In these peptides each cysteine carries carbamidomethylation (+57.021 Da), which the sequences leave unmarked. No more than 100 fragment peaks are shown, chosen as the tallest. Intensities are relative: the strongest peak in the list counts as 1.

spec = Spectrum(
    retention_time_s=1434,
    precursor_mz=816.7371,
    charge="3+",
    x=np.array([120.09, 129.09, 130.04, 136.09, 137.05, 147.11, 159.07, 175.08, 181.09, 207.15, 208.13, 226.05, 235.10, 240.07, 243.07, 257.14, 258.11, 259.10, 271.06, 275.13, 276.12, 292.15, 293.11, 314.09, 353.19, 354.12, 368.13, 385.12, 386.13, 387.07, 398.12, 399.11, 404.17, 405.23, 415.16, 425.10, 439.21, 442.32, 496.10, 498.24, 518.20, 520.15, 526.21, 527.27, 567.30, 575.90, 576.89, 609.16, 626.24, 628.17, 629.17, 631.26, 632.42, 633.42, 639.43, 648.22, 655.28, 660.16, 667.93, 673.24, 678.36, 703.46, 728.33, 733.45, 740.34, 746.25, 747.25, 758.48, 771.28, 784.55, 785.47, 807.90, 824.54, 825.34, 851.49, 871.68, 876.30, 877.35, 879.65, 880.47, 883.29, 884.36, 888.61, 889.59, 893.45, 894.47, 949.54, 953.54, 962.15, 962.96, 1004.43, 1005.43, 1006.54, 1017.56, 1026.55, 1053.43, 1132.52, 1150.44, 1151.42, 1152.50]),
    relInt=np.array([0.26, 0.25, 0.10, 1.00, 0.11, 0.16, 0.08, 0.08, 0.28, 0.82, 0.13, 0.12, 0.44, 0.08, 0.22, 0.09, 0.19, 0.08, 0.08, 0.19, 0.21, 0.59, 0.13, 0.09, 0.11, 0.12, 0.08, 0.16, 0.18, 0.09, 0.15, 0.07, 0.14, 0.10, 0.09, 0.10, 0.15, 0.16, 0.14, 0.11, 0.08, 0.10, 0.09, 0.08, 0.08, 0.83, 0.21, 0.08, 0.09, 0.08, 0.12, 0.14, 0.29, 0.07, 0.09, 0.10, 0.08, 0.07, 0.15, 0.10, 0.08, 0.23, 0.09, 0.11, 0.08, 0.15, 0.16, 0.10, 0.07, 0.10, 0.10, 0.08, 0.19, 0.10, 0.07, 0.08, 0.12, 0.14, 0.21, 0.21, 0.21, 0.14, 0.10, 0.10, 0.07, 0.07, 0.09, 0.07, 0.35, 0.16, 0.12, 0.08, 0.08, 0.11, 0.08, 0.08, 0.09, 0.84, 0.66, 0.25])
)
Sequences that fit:
#1 SFYQFQNQAALPGLHDQVEQK | very high, 99%
PTMs: none; Formula: C110H162N30O34; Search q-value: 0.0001; Protein's organism: Drosophila melanogaster; Measured neutral mass: 2447.189 Da; Order not shown by the fragments: S1-F2, N7-Q8, G13-L14, Q17-V18
Peak labels: Y immonium 136.09, y10 1150.44, y10++ 575.90, a2 207.15, y10 13C 1151.42, b2 235.10, y17++ 962.15, y11++ 632.42, F immonium 120.09, y13++ 703.46, y7 883.29, y2-NH3 258.11, y15++ 824.54, y2 275.13, y3-H2O 386.13, y7++ 442.32, y1 147.11, y12++ 667.93, y6 746.25, b3 398.12, y3 404.17, y7 13C 884.36, y5 631.26, b5 673.24, y16++ 888.61, b4 526.21, y6-H2O 728.33, y9 1053.43, b5-H2O 655.28

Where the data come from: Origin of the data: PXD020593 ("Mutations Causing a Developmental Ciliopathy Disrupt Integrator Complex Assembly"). The study's record names Drosophila melanogaster and Homo sapiens. The sample: strain: S2. Peptides were generated by digestion with trypsin. The peptides were measured on Orbitrap Fusion. Expect fragment mass errors of up to 0.5 m/z.